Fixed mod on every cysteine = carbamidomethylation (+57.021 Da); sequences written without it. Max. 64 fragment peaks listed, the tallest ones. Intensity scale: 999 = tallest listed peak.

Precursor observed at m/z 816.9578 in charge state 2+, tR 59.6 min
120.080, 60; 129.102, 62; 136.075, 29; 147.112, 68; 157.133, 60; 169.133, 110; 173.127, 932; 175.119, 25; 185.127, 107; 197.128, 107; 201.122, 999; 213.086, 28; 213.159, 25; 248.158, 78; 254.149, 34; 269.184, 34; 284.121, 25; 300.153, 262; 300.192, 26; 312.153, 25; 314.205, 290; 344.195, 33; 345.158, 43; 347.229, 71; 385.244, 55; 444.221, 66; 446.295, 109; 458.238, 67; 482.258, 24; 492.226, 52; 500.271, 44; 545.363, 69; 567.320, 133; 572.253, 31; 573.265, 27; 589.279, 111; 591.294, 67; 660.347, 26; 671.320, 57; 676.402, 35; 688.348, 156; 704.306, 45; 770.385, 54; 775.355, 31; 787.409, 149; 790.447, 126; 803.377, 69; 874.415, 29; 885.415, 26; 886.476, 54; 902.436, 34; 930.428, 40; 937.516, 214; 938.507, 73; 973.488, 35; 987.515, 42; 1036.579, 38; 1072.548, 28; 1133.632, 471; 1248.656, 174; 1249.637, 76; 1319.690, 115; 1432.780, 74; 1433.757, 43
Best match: TVLADPVFNMVVVTK
Probability: 90%
PTMs: none | Elemental formula: C75H125N17O21S | Calculated mass: 1631.8957 Da | Mass error: +3.3 ppm | Explained intensity: 83% | Bonds covered: 13 of 14 | Order not fixed by the main ion series: T1-V2
Interpreted peaks: imm(F) = 120.080, y1-H2O = 129.102, y1 = 147.112, int LA-CO = 157.133, int PV-CO = 169.133, a2 = 173.127, int LA = 185.127, int PV = 197.128, b2 = 201.122, int DP = 213.086, int VL = 213.159, y2 = 248.158, int ADP = 284.121, int LAD = 300.153, int VVT = 300.192, int DPV = 312.153, b3 = 314.205, int PVF = 344.195, int NMV = 345.158, y3 = 347.229, b4 = 385.244, int NMVV = 444.221, y4 = 446.295, int PVFN = 458.238, b5-H2O = 482.258, int VFNM = 492.226, b5 = 500.271, y5 = 545.363, y10^2+ = 567.320, int PVFNM = 589.279, y12^2+ = 660.347, y6 = 676.402, int PVFNMV = 688.348, y7 = 790.447, y8 = 937.516, y9 = 1036.579, y10 = 1133.632, y11 = 1248.656, y12 = 1319.690, y13 = 1432.780

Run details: Peptides were produced with trypsin as the protease. Instrument and fragmentation method: Orbitrap Exploris 480, HCD.